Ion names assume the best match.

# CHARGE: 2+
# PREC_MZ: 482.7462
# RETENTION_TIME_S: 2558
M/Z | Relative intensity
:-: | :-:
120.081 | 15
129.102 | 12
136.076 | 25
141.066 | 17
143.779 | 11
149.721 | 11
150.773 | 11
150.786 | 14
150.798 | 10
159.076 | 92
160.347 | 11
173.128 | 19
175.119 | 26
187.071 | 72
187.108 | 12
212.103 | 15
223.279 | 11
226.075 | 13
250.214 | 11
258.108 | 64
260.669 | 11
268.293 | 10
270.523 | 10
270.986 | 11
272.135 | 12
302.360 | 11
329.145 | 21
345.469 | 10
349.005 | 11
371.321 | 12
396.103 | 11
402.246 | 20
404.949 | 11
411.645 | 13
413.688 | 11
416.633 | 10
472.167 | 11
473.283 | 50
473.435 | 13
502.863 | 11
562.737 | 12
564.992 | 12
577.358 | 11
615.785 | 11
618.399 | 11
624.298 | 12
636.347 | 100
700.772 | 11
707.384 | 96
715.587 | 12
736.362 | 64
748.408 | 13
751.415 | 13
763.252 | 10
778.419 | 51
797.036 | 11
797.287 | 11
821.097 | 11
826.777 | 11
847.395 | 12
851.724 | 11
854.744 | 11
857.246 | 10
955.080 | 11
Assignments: {"y1": 175.119, "y3": 402.246, "y4": 473.283, "y5": 636.347, "y6": 707.384, "y7": 778.419, "b2": 187.071, "b3": 258.108, "b4": 329.145, "y2-NH3": 272.135, "a2": 159.076, "Y immonium": 136.076}
What it could be: {"DAAAYALNR": 0.99}
Modified residues: none; Molecular formula: C41H65N13O14; Mass error: +0.5 ppm; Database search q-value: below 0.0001; Protein: Vesicle-fusing ATPase (CHLRE_10g461250v5, A8I175); Species: Chlamydomonas reinhardtii

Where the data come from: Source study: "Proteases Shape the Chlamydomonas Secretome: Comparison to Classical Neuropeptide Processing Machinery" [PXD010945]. The sample derives from Chlamydomonas reinhardtii. Sample details: material: soluble secretome of mating gametes; extract: SDS-PAGE gel slice, tryptic digest. The peptides result from digestion with trypsin. Acquisition was done on Orbitrap Fusion.